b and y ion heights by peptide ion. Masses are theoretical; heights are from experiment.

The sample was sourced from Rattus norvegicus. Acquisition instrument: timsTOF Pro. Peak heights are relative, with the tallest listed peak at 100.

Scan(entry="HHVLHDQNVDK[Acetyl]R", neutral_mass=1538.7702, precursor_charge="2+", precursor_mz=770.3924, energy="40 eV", data=[(275.1251,26,"b2+"),(345.2245,100,"y2+"),(374.1935,42,"b3+"),(460.2514,20,"y3+"),(487.2776,29,"b4+"),(624.3365,17,"b5+"),(673.3628,27,"y5+"),(739.3634,45,"b6+"),(801.4213,37,"y6+"),(867.4220,5,"b7+"),(916.4483,41,"y7+"),(981.4650,15,"b8+"),(1053.5072,40,"y8+"),(1166.5913,22,"y9+"),(1195.5603,16,"b10+"),(1265.6597,23,"y10+")])

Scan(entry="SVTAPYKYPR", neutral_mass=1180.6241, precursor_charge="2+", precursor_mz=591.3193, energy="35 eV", data=[(359.1925,100,"b4+"),(456.2453,38,"b5+"),(563.3300,52,"y4+"),(726.3933,75,"y5+"),(823.4461,38,"y6+"),(894.4832,54,"y7+"),(995.5309,60,"y8+")])

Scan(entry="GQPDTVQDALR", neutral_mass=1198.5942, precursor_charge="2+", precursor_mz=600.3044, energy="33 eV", data=[(474.2671,41,"y4+"),(499.2147,41,"b5+"),(598.2831,47,"b6+"),(602.3256,42,"y5+"),(701.3940,50,"y6+"),(726.3417,70,"b7+"),(802.4418,100,"y7+"),(917.4687,37,"y8+"),(1014.5214,83,"y9+"),(1025.4899,16,"b10+")])

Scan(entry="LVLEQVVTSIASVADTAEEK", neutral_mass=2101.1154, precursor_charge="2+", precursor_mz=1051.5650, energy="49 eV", data=[(213.1598,26,"b2+"),(326.2438,43,"b3+"),(405.1980,57,"y3+"),(455.2864,23,"b4+"),(476.2351,6,"y4+"),(577.2828,46,"y5+"),(583.3450,95,"b5+"),(682.4134,48,"b6+"),(692.3098,26,"y6+"),(763.3469,35,"y7+"),(781.4818,21,"b7+"),(862.4153,52,"y8+"),(882.5295,34,"b8+"),(949.4473,100,"y9+"),(969.5615,64,"b9+"),(1020.4844,52,"y10+"),(1133.5685,15,"y11+"),(1153.6827,6,"b11+"),(1220.6005,27,"y12+"),(1321.6482,7,"y13+"),(1420.7166,26,"y14+"),(1519.7850,6,"y15+"),(1626.8949,15,"b16+"),(1647.8436,28,"y16+")])

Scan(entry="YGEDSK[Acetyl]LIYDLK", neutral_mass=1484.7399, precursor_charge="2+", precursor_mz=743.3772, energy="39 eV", data=[(260.1969,100,"y2+"),(375.2238,90,"y3+"),(465.1616,67,"b4+"),(538.2872,51,"y4+"),(651.3712,46,"y5+"),(722.2991,56,"b6+"),(764.4553,21,"y6+"),(934.5608,54,"y7+"),(948.4673,70,"b8+"),(1021.5928,60,"y8+"),(1136.6198,57,"y9+"),(1265.6624,45,"y10+")])

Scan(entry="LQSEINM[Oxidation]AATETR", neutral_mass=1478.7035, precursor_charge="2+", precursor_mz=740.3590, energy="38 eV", data=[(242.1499,48,"b2+"),(276.1666,49,"y2+"),(329.1819,64,"b3+"),(458.2245,34,"b4+"),(506.2569,58,"y4+"),(571.3086,23,"b5+"),(577.2940,66,"y5+"),(648.3311,46,"y6+"),(795.3665,53,"y7+"),(903.4241,50,"b8+"),(909.4095,46,"y8+"),(974.4612,53,"b9+"),(1022.4935,100,"y9+"),(1151.5361,46,"y10+"),(1238.5681,43,"y11+")])

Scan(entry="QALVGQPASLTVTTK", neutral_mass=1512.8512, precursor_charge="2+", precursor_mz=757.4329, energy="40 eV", data=[(313.1870,74,"b3+"),(469.2769,22,"b5+"),(549.3243,47,"y5+"),(597.3355,49,"b6+"),(749.4404,65,"y7+"),(820.4775,55,"y8+"),(852.4574,44,"b9+"),(917.5302,100,"y9+"),(1045.5887,11,"y10+"),(1102.6102,98,"y11+"),(1201.6787,32,"y12+"),(1266.7052,19,"b13+"),(1314.7627,11,"y13+")])

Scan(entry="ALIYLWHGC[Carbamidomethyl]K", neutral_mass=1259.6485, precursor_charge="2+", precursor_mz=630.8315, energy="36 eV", data=[(364.1649,12,"y3+"),(501.2238,100,"y4+"),(574.3599,19,"b5+"),(687.3032,26,"y5+"),(760.4392,40,"b6+"),(800.3872,35,"y6+"),(897.4981,41,"b7+"),(963.4506,15,"y7+"),(1076.5345,24,"y8+")])

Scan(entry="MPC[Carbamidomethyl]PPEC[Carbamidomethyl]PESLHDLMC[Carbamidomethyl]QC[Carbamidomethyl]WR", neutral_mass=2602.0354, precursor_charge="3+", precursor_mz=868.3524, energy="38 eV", data=[(229.1005,82,"b2+"),(389.1312,78,"b3+"),(486.1839,67,"b4+"),(527.2250,73,"y7++"),(649.2875,40,"y4+"),(709.8099,100,"y10++"),(718.2938,91,"b12++"),(775.8073,82,"b13++"),(809.3181,37,"y5+"),(832.3493,69,"b14++"),(866.3737,82,"y13++"),(872.3099,48,"b7+"),(940.3586,10,"y6+"),(946.3890,42,"y14++"),(1053.4427,32,"y7+"),(1059.4366,67,"y16++"),(1107.9630,56,"y17++"),(1121.9294,72,"b18++"),(1168.4696,22,"y8+"),(1187.9784,41,"y18++")])

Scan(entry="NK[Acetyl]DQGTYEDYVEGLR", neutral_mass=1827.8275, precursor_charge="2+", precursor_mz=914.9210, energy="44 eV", data=[(285.1557,54,"b2+"),(288.2030,28,"y2+"),(345.2245,52,"y3+"),(400.1827,59,"b3+"),(474.2671,100,"y4+"),(528.2413,92,"b4+"),(573.3355,54,"y5+"),(585.2627,24,"b5+"),(686.3104,47,"b6+"),(736.3988,63,"y6+"),(849.3737,33,"b7+"),(851.4258,56,"y7+"),(980.4683,21,"y8+"),(1093.4432,18,"b9+"),(1143.5317,44,"y9+"),(1244.5793,24,"y10+"),(1256.5066,8,"b10+"),(1301.6008,25,"y11+"),(1355.5750,9,"b11+"),(1429.6594,14,"y12+"),(1484.6176,20,"b12+"),(1544.6864,19,"y13+")])

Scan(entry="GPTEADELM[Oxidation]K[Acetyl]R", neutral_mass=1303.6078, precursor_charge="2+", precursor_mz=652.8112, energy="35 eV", data=[(256.1292,50,"b3+"),(345.2245,73,"y2+"),(385.1718,40,"b4+"),(456.2089,72,"b5+"),(492.2599,75,"y3+"),(571.2358,49,"b6+"),(605.3439,56,"y4+"),(700.2784,35,"b7+"),(734.3865,34,"y5+"),(813.3625,30,"b8+"),(849.4135,99,"y6+"),(920.4506,100,"y7+"),(960.3979,36,"b9+"),(1049.4932,17,"y8+"),(1150.5409,25,"y9+")])

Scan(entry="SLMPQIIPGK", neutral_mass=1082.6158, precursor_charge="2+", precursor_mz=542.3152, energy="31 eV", data=[(301.1870,66,"y3+"),(414.2711,54,"y4+"),(527.3552,28,"y5+"),(557.2752,38,"b5+"),(655.4138,44,"y6+"),(670.3593,56,"b6+"),(752.4665,100,"y7+"),(783.4433,40,"b7+"),(883.5070,25,"y8+")])

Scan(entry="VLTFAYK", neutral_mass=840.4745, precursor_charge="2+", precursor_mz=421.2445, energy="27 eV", data=[(310.1761,33,"y2+"),(381.2133,31,"y3+"),(528.2817,13,"y4+"),(629.3293,100,"y5+"),(742.4134,20,"y6+")])

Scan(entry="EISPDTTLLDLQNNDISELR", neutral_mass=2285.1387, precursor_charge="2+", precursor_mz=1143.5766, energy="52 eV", data=[(330.1660,33,"b3+"),(417.2456,67,"y3+"),(427.2187,6,"b4+"),(504.2776,100,"y4+"),(542.2457,26,"b5+"),(617.3617,82,"y5+"),(643.2933,92,"b6+"),(732.3887,35,"y6+"),(744.3410,87,"b7+"),(846.4316,58,"y7+"),(857.4251,79,"b8+"),(960.4745,47,"y8+"),(970.5092,43,"b9+"),(1085.5361,7,"b10+"),(1088.5331,62,"y9+"),(1198.6201,15,"b11+"),(1201.6172,29,"y10+"),(1316.6440,38,"y11+"),(1429.7281,52,"y12+"),(1643.8599,26,"y14+")])